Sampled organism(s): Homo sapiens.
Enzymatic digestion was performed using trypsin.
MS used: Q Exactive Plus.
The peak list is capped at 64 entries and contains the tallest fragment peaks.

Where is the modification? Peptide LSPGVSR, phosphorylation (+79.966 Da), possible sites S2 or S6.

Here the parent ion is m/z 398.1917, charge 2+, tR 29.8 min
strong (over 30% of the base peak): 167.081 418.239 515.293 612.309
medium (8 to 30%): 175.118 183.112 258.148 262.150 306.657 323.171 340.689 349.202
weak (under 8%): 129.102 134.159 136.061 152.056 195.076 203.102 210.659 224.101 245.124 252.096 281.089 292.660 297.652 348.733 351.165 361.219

The location is S2: LS(+79.97)PGVSR. The ion evidence from y5^2 at 258.148, y4 at 418.239 and y5 at 515.293 matches a modified S2 and not a modification on S6.

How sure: confident, 99%
Fragment ions: y1 (175.118); b2-H3PO4 (183.112); y2-NH3 (245.124); y5^2 (258.148); y2 (262.150); b2 (281.089); y6-H3PO4^2 (292.660); prec-H3PO4^2 (349.202); y3 (361.219); y4 (418.239); y5 (515.293)